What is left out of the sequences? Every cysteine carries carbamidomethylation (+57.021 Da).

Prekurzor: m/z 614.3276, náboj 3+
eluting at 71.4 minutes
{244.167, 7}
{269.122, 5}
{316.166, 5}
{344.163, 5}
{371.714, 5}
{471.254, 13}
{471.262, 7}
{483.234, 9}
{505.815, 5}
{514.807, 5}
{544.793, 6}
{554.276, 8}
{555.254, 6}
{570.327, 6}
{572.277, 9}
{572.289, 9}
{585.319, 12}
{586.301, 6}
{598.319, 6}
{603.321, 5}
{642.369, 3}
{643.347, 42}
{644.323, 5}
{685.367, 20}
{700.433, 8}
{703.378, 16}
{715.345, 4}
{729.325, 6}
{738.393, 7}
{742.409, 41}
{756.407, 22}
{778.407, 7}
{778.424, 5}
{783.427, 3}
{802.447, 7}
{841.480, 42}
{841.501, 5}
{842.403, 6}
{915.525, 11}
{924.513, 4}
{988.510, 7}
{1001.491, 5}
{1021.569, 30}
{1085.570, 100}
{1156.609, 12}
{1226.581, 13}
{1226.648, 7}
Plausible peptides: {"WVNTAIAPM(ox)VVGDNLPK": "99%"}
Molecular formula: C83H133N21O24S | Cleavages seen: 9 of 16 | Protein match: Uncharacterized protein (A0A6M4B9K2) | Position in protein: 57-73 | Observed mass: 1839.961 Da | Stretches of unproven order: W1-V2, N3-A5, G12-L15, P16-K17
Peaks accounted for: 244.167 (y2) | 643.347 (y6) | 742.409 (y7) | 371.714 (y7^2) | 841.480 (y8) | 988.510 (y9) | 1085.570 (y10) | 1156.609 (y11) | 778.407 (y15^2) | 572.277 (b5) | 685.367 (b6) | 756.407 (b7) | 924.513 (y9-CH4SO) | 1021.569 (y10-CH4SO) | 483.234 (b4-H2O) | 554.276 (b5-H2O) | 555.254 (b5-NH3) | 738.393 (b7-H2O) | 344.163 (internal-PM(ox)V)

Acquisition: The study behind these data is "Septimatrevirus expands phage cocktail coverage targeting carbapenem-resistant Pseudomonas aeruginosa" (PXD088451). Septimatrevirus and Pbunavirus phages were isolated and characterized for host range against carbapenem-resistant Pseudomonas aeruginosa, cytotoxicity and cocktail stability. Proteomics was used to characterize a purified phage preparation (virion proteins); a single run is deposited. Proteins were digested with trypsin. For these measurements the instrument was timsTOF HT.